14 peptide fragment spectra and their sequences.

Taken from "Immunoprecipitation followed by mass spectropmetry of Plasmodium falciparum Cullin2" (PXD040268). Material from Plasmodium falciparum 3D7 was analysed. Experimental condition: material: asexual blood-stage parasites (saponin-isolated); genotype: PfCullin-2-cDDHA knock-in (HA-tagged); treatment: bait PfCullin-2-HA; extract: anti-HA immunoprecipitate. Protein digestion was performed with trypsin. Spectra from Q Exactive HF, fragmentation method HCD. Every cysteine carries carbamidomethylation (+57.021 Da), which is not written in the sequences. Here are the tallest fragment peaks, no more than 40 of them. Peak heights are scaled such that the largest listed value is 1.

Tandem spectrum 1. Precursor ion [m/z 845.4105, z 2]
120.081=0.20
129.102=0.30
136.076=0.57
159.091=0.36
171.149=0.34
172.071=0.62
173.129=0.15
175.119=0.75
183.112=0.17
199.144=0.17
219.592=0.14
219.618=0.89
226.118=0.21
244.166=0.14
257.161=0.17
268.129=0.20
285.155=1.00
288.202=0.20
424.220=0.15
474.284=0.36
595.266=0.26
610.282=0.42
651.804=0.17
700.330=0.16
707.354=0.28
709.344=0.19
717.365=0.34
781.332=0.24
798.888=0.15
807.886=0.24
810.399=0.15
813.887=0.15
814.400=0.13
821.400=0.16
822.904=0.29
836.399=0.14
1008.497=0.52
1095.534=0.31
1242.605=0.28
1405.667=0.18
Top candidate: NGLYFSPTTVGEYNK (99%)
Calculated monoisotopic mass: 1688.8046 Da; Precursor mass error: +1.1 ppm; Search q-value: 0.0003; Species: Plasmodium falciparum; Stretches of unproven order: N1-G2, P7-T8, G11-E12, Y13-K15
Peak labels: 285.155 b3, 172.071 b2, 136.076 imm(Y), 1008.497 y9, 610.282 y5, 1095.534 y10, 129.102 y1-18, 1242.605 y11, 120.081 imm(F), 268.129 b3-17, 709.344 y6, 1405.667 y12, 257.161 a3, 424.220 y3, 810.399 y7, 836.399 parent-18^2

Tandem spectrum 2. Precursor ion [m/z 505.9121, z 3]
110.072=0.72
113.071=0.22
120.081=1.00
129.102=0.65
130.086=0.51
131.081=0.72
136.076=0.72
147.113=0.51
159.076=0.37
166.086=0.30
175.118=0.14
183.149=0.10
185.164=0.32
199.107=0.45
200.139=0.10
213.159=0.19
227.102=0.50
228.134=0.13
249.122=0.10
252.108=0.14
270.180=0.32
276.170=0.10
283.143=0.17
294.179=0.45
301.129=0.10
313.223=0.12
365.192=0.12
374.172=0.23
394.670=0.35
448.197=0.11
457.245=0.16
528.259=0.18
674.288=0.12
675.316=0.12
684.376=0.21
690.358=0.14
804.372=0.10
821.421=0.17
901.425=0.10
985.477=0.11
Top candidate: ASPEFYHNLYFK (99%)
Calculated monoisotopic mass: 1514.7194 Da; Precursor mass error: -3.3 ppm; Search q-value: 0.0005; Species: Plasmodium falciparum; Stretches of unproven order: A1-S2, P3-Y6, N8-L9
Peak labels: 120.081 imm(F), 110.072 imm(H), 131.081 a2, 136.076 imm(Y), 129.102 y1-18, 147.113 y1, 130.086 y1-17, 227.102 PE internal, 294.179 y2, 199.107 PE-28 internal, 159.076 b2, 374.172 PEF internal, 684.376 y5, 528.259 YHNL internal, 821.421 y6, 457.245 y3, 252.108 HN internal, 228.134 a3, 365.192 HNL internal, 674.288 PEFYH internal, 448.197 FYH internal, 301.129 YH internal, 276.170 y2-18

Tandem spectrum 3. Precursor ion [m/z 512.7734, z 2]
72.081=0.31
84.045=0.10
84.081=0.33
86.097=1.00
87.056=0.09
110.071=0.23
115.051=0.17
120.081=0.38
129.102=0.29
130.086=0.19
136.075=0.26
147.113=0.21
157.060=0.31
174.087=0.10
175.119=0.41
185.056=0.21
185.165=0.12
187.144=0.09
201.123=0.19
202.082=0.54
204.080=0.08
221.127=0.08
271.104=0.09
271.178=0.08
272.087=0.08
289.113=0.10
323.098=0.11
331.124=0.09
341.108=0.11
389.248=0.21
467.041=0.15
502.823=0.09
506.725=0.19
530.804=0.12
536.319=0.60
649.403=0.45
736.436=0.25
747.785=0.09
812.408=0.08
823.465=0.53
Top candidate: SNSSLFTLR (99%)
Calculated monoisotopic mass: 1023.5349 Da; Precursor mass error: -2.6 ppm; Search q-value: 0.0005; Species: Plasmodium falciparum; Stretches of unproven order: S1-N2, T7-L8
Peak labels: 86.097 imm(L/I), 536.319 y4, 202.082 b2, 823.465 y7, 649.403 y5, 175.119 y1, 120.081 imm(F), 736.436 y6, 389.248 y3, 185.056 b2-17, 201.123 SL internal, 174.087 a2, 289.113 b3, 271.104 b3-18, 87.056 imm(N), 271.178 y2-17, 272.087 b3-17

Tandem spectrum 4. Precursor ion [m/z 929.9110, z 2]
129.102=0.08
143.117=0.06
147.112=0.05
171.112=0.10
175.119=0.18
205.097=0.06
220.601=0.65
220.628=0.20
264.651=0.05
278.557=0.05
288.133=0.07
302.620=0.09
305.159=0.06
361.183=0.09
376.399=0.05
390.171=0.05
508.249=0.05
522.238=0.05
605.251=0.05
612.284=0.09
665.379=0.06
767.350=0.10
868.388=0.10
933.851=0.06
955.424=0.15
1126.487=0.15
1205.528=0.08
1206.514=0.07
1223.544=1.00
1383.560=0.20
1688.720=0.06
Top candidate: VAFGTCPGNSTMQFGER (99%)
Calculated monoisotopic mass: 1857.8138 Da; Precursor mass error: -3.4 ppm; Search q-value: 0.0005; Species: Plasmodium falciparum; Stretches of unproven order: V1-A2, F3-T5, G8-N9, M12-Q13, G15-E16
Peak labels: 1223.544 y11, 1383.560 y12, 175.119 y1, 1126.487 y10, 955.424 y8, 767.350 y6, 171.112 b2, 868.388 y7, 612.284 y11^2, 361.183 y3, 1205.528 b12-18, 143.117 a2, 1688.720 y15, 205.097 FG internal, 508.249 y4

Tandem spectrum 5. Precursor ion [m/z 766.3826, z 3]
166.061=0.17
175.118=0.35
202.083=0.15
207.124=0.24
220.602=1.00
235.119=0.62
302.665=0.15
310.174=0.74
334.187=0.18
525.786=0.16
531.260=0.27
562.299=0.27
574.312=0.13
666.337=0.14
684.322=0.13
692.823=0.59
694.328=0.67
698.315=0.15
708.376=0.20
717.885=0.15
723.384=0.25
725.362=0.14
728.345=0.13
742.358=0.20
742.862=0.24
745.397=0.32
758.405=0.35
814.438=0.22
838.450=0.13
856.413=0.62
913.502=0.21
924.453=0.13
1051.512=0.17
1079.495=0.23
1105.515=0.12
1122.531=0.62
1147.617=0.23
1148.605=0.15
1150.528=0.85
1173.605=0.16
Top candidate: RPNYYPSNSAPHVIDYIYK (99%)
Calculated monoisotopic mass: 2296.1277 Da; Precursor mass error: -0.7 ppm; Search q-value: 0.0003; Species: Plasmodium falciparum; Stretches of unproven order: R1-Y5, P6-S9, I14-D15, Y16-I17, Y18-K19
Peak labels: 1150.528 b10, 310.174 y2, 694.328 b5, 1122.531 a10, 235.119 PH internal, 856.413 b15^2, 692.823 b12^2, 562.299 PHVID internal, 207.124 PH-28 internal, 742.862 b13^2+i, 1079.495 b9, 1147.617 y9, 814.438 y6, 913.502 y7, 742.358 b13^2, 334.187 PHV internal, 525.786 y8^2, 202.083 SN internal, 725.362 PHVIDY internal, 666.337 a5, 574.312 y9^2, 684.322 y5-17

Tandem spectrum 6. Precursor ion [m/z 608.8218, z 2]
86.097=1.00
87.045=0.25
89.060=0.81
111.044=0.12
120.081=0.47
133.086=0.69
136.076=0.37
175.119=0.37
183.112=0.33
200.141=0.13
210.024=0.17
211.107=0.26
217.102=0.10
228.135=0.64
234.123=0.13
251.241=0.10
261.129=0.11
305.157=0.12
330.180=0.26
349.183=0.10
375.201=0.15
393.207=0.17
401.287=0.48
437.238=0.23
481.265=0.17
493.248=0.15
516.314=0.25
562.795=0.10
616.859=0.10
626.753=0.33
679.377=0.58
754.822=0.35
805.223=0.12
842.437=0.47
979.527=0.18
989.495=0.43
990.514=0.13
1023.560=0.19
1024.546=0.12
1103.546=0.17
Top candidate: LNFYYDLLR (99%)
Calculated monoisotopic mass: 1215.6288 Da; Precursor mass error: +0.2 ppm; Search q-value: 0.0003; Stretches of unproven order: none
Peak labels: 86.097 imm(L/I), 228.135 b2, 679.377 y5, 401.287 y3, 120.081 imm(F), 842.437 y6, 989.495 y7, 136.076 imm(Y), 175.119 y1, 211.107 b2-17, 516.314 y4, 1103.546 y8, 375.201 b3, 200.141 a2

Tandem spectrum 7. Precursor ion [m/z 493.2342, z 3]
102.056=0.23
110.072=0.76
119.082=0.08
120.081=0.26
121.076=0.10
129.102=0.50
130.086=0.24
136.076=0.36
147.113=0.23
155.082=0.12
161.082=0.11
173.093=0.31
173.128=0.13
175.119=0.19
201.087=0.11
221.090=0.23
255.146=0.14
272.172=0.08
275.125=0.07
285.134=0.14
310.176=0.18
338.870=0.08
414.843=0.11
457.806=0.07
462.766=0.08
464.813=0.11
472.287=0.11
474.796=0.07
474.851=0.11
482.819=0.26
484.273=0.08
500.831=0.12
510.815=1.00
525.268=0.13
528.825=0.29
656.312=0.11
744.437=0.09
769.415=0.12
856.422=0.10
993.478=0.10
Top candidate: AEFHHSIMSQYK (99%)
Calculated monoisotopic mass: 1476.6820 Da; Precursor mass error: -0.8 ppm; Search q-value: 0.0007; Species: Homo sapiens; Stretches of unproven order: A1-E2, F3-H4, S6-I7, S9-Q10
Peak labels: 110.072 imm(H), 129.102 y1-18, 136.076 imm(Y), 173.093 a2, 120.081 imm(F), 130.086 y1-17, 147.113 y1, 102.056 imm(E), 310.176 y2, 525.268 y4, 656.312 y5, 201.087 b2, 993.478 y8, 856.422 y7

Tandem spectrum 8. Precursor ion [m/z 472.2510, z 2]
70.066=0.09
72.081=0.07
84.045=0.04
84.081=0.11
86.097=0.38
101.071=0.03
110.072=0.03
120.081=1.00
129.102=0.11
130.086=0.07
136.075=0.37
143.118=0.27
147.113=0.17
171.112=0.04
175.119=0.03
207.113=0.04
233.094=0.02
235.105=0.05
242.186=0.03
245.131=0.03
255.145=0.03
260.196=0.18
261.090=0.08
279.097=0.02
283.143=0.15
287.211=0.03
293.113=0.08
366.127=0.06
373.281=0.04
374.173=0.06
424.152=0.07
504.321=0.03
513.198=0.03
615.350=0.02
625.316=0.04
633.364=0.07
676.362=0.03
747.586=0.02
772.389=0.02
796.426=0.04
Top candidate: FYEMLLK (99%)
Calculated monoisotopic mass: 942.4885 Da; Precursor mass error: -1.1 ppm; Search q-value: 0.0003; Species: Plasmodium falciparum; Stretches of unproven order: none
Peak labels: 120.081 imm(F), 86.097 imm(L/I), 136.075 imm(Y), 260.196 y2, 147.113 y1, 283.143 a2, 84.081 imm(K-17), 129.102 y1-18, 293.113 YE internal, 261.090 EM internal, 130.086 y1-17, 633.364 y5, 424.152 YEM internal, 374.173 EML internal, 796.426 y6, 373.281 y3, 84.045 imm(E-18), 504.321 y4, 242.186 y2-18, 245.131 ML internal, 615.350 y5-18, 233.094 EM-28 internal

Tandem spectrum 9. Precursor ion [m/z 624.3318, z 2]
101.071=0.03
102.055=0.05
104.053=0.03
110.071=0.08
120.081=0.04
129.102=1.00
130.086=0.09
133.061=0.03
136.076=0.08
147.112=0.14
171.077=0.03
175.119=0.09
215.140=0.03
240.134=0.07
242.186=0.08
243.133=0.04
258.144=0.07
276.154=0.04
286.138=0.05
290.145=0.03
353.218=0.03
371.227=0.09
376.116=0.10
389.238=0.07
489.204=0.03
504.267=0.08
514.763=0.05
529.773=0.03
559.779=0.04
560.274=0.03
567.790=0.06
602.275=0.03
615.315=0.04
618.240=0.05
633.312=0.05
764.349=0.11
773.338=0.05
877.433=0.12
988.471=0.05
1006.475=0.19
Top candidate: IKEIMEDLEK (99%)
Calculated monoisotopic mass: 1246.6479 Da; Precursor mass error: +0.9 ppm; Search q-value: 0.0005; Species: Plasmodium falciparum; Stretches of unproven order: none
Peak labels: 129.102 y1-18, 1006.475 y8, 147.112 y1, 877.433 y7, 764.349 y6, 376.116 MED internal, 130.086 y1-17, 371.227 b3, 242.186 b2, 504.267 y4, 258.144 y2-18, 389.238 y3, 567.790 y9^2, 988.471 y8-18, 633.312 y5, 102.055 imm(E), 276.154 y2, 104.053 imm(M), 489.204 IMED internal, 353.218 b3-18

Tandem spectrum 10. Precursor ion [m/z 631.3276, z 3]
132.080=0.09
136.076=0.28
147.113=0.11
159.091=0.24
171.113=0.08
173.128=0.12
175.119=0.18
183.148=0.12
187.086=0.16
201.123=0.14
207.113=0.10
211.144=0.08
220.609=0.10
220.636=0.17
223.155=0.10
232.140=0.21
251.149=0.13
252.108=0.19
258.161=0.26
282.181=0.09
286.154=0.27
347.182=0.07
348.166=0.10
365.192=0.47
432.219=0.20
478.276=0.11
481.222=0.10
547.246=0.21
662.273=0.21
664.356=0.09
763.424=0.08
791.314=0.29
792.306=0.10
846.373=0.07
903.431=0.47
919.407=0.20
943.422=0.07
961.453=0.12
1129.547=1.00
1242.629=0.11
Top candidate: VWLNHLPIKEDDAEGR (99%)
Calculated monoisotopic mass: 1890.9588 Da; Precursor mass error: +1.1 ppm; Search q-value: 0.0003; Species: Plasmodium falciparum; Stretches of unproven order: V1-W2, L3-H5, P7-I8, A13-E14
Peak labels: 1129.547 y10, 365.192 LNH internal, 791.314 y7, 286.154 b2, 258.161 a2, 159.091 imm(W), 662.273 y6, 547.246 y5, 232.140 y2, 432.219 y4, 919.407 y8, 252.108 NH internal, 175.119 y1, 251.149 HL internal, 183.148 LP-28 internal, 478.276 b8-18^2, 1242.629 y11, 223.155 HL-28 internal, 664.356 b11-18^2, 211.144 LP internal, 763.424 b6

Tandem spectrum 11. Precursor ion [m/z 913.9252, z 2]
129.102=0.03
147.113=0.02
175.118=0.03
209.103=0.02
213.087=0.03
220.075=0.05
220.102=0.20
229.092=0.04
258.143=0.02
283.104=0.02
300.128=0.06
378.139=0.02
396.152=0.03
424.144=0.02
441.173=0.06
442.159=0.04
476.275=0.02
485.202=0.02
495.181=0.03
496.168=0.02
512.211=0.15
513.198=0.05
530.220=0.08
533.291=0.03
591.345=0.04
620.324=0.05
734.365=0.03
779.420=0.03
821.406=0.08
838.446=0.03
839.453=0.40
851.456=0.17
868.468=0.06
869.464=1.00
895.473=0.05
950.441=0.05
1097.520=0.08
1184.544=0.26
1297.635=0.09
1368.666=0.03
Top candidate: ETNNAISFESNSGSLEK (99%)
Calculated monoisotopic mass: 1825.8330 Da; Precursor mass error: +1.6 ppm; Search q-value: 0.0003; Stretches of unproven order: E1-N4, S14-E16
Peak labels: 1184.544 y11, 512.211 b5-18, 1297.635 y12, 530.220 b5, 1097.520 y10, 821.406 y8, 300.128 NNA internal, 441.173 b4-18, 950.441 y9, 513.198 b5-17, 620.324 y6, 442.159 b4-17, 129.102 y1-18, 213.087 b2-18, 533.291 y5, 734.365 y7, 1368.666 y13, 147.113 y1, 258.143 y2-18, 476.275 y4

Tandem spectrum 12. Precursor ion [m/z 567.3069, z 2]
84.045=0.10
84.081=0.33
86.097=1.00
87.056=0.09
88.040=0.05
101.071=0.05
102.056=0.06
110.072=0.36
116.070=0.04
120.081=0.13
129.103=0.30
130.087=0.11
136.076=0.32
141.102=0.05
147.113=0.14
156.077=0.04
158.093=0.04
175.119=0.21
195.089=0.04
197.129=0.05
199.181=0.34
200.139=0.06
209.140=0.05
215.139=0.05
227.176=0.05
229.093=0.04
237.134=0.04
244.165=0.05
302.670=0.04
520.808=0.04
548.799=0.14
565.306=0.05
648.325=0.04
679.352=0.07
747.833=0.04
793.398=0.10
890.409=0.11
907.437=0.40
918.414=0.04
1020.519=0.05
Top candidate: IINNNYNIR (99%)
Calculated monoisotopic mass: 1132.5989 Da; Precursor mass error: +0.3 ppm; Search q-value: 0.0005; Species: Plasmodium falciparum; Stretches of unproven order: Y6-I8
Peak labels: 86.097 imm(L/I), 907.437 y7, 199.181 a2, 136.076 imm(Y), 175.119 y1, 890.409 y7-17, 793.398 y6, 87.056 imm(N), 679.352 y5, 565.306 y4, 227.176 b2, 1020.519 y8, 229.093 NN internal, 158.093 y1-17

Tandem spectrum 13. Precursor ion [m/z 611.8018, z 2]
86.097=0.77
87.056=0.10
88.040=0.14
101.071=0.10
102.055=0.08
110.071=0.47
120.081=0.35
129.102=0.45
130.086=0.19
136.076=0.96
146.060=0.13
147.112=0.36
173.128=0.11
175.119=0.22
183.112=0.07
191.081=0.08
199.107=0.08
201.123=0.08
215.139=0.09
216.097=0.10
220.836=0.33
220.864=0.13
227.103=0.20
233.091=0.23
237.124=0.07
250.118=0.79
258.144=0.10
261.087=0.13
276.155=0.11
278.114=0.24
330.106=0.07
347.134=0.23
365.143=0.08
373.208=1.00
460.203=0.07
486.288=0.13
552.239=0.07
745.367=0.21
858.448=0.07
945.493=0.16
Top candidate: NYSLGSDIPEK (99%)
Calculated monoisotopic mass: 1221.5877 Da; Precursor mass error: +1.1 ppm; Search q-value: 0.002; Stretches of unproven order: N1-Y2, G5-D7
Peak labels: 373.208 y3, 136.076 imm(Y), 250.118 a2, 86.097 imm(L/I), 129.102 y1-18, 147.112 y1, 278.114 b2, 347.134 b3-18, 745.367 y7, 227.103 PE internal, 130.086 y1-17, 945.493 y9, 88.040 imm(D), 486.288 y4, 261.087 b2-17, 276.155 y2, 173.128 SL-28 internal, 87.056 a1, 258.144 y2-18, 201.123 SL internal, 102.055 imm(E), 199.107 PE-28 internal, 365.143 b3, 858.448 y8, 183.112 SL-18 internal

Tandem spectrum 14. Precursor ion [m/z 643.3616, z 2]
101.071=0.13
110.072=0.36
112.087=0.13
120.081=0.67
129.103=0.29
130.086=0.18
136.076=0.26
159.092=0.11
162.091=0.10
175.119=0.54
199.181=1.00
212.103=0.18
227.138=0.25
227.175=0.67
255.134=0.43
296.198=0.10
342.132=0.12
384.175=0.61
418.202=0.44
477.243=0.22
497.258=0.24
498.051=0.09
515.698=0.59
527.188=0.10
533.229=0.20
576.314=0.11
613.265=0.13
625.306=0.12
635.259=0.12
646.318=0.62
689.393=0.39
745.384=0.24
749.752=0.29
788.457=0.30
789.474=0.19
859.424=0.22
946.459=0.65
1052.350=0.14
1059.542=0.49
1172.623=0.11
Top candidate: LLLSNVLDNER (99%)
Calculated monoisotopic mass: 1284.7038 Da; Precursor mass error: +3.8 ppm; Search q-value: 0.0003; Species: Plasmodium falciparum; Stretches of unproven order: N9-E10
Peak labels: 199.181 a2, 227.175 b2, 946.459 y8, 646.318 y5, 175.119 y1, 1059.542 y9, 418.202 y3, 745.384 y6, 859.424 y7, 533.229 y4, 112.087 imm(R-17), 1172.623 y10